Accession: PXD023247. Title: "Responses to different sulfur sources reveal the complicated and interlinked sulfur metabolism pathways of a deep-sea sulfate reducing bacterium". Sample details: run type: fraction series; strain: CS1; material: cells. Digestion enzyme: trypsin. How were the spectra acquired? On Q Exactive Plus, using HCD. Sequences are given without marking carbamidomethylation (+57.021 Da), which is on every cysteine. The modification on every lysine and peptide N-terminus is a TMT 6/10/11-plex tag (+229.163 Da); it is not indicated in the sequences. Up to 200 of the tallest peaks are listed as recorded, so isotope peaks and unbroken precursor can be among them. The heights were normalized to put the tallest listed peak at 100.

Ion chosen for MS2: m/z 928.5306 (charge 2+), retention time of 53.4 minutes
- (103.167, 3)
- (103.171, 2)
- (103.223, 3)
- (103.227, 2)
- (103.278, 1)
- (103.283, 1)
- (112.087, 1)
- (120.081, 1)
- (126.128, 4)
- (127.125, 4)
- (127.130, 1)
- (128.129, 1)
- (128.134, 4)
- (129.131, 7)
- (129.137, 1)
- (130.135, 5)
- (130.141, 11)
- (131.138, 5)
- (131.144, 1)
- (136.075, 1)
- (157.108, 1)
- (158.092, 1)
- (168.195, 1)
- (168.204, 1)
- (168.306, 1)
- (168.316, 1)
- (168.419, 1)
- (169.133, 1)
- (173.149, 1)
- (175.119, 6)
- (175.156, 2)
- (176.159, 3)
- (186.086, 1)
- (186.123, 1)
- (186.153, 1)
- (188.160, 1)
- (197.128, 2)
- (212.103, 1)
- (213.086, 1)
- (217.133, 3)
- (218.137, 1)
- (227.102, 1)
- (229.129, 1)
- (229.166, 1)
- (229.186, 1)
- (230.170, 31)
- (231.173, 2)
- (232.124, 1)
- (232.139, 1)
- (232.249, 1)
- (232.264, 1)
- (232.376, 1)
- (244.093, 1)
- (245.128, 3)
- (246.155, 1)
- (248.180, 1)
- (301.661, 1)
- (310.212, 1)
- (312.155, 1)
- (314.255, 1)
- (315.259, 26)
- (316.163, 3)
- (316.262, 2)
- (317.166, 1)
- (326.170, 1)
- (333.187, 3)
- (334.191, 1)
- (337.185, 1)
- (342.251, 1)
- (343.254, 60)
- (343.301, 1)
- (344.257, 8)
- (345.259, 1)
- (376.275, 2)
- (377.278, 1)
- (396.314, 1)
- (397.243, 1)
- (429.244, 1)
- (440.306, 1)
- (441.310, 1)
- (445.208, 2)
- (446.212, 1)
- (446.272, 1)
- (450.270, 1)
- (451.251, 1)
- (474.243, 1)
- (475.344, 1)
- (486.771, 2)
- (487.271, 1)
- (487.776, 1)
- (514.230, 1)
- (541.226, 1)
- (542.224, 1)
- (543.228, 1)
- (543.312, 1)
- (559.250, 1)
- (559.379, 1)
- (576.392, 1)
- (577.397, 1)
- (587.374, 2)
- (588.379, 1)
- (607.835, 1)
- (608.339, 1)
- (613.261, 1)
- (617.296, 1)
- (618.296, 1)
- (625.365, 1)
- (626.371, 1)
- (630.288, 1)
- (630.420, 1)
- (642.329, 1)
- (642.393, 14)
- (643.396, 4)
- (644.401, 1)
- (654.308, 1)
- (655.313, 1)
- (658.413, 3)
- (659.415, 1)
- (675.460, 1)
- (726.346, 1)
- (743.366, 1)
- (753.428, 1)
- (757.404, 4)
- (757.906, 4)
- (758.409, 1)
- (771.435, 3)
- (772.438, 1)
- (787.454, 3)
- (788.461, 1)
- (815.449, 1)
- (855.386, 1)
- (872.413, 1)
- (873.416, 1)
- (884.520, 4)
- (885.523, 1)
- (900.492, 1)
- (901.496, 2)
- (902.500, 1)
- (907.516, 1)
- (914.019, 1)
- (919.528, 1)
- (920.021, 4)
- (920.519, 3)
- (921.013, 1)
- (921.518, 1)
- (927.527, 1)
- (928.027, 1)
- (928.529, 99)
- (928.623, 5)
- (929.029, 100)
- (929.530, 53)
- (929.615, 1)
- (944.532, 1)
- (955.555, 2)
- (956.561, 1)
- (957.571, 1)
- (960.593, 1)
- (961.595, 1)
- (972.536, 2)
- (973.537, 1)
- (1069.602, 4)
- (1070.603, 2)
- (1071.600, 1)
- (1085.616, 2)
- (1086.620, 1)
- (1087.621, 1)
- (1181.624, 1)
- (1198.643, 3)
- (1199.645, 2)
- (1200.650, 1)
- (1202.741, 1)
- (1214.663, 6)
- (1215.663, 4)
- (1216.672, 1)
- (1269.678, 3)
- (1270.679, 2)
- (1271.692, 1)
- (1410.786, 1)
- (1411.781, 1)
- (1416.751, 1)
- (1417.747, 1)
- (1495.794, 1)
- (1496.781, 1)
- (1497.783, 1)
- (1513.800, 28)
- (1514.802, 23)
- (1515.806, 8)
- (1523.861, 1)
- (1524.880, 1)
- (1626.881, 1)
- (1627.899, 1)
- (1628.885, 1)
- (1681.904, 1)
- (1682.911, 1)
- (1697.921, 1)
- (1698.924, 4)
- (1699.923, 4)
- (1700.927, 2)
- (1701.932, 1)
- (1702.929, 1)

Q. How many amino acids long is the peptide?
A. 15 residues long.

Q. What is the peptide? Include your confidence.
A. LPFAENALEPVISAR
Probability correct: 0.99

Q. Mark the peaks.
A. precursor²⁺ M+1 = 929.029, precursor²⁺ = 928.529, b1 = 343.254, precursor²⁺ M+2 = 929.530, whole tag = 230.170, y14 = 1513.800, a1 = 315.259, y14 M+1 = 1514.802, y6 = 642.393, reporter = 130.141, y14 M+2 = 1515.806, b1 M+1 = 344.257, reporter = 129.131, y1 = 175.119, b9 = 1214.663, reporter = 130.135, reporter = 131.138, y6 M+1 = 643.396, b9 M+1 = 1215.663, reporter = 128.134, reporter = 126.128, y14²⁺ M+1 = 757.906, y14²⁺ = 757.404, reporter = 127.125, y10 = 1069.602, y8 = 884.520, precursor-NH3²⁺ = 920.021, precursor-NH3²⁺ M+1 = 920.519, y11 = 1198.643, y7 = 771.435, int(PF) = 245.128, y12 = 1269.678, y3 = 333.187, y3-NH3 = 316.163, b5 = 787.454, b4 = 658.413, int(PF-CO) = 217.133, a1 M+1 = 316.262, y9 = 955.555, b3 = 587.374, b8 = 1085.616, whole tag M+1 = 231.173, y10 M+1 = 1070.603, b7 = 972.536, y12 M+1 = 1270.679, y11 M+1 = 1199.645, b6 = 901.496, int(PV) = 197.128, int(PFAE) = 445.208, y6-NH3 = 625.365, precursor-H2O²⁺ = 919.528, b8 M+1 = 1086.620, precursor-NH3²⁺ M+2 = 921.013, y14²⁺ M+2 = 758.409, y4 = 446.272, int(PV-CO) = 169.133, y13 = 1416.751, y8 M+1 = 885.523, b2 = 440.306, y9 M+1 = 956.561, y2 = 246.155, b9 M+2 = 1216.672, int(PVI) = 310.212, b7 M+1 = 973.537, y1-NH3 = 158.092, b5 M+1 = 788.461, y7 M+1 = 772.438, int(PFAENA) = 630.288, a4 = 630.420, y4-NH3 = 429.244, y14-NH3 = 1496.781, b4 M+1 = 659.415, b6 M+1 = 902.500, y13 M+1 = 1417.747, a3 = 559.379, Imm-F = 120.081, b11 = 1410.786, b3 M+1 = 588.379, y11 M+2 = 1200.650, y10 M+2 = 1071.600, b1 M+2 = 345.259, y12 M+2 = 1271.692, y14-NH3 M+1 = 1497.783, y1-H2O = 157.108, y2-NH3 = 229.129, y11-NH3 = 1181.624, int(PFAEN) = 559.250, y14-H2O = 1495.794, int(EN) = 244.093, int(PVIS) = 397.243, reporter = 127.130, reporter = 129.137, reporter = 131.144, b11 M+1 = 1411.781, b12 = 1523.861, y7-H2O = 753.428, Imm-R-NH3 = 112.087, b8 M+2 = 1087.621, int(EP) = 227.102, reporter = 128.129, y3-NH3 M+1 = 317.166, int(PFAE) M+1 = 446.212, y6-NH3 M+1 = 626.371, int(EPV) = 326.170, int(PF-CO) M+1 = 218.137, precursor-NH3²⁺ M+3 = 921.518, int(NA) = 186.086, b2 M+1 = 441.310, y6 M+2 = 644.401, y9 M+2 = 957.571, y3 M+1 = 334.191

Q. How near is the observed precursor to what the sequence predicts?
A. Calculated m/z: 928.5276; error: +3.2 ppm.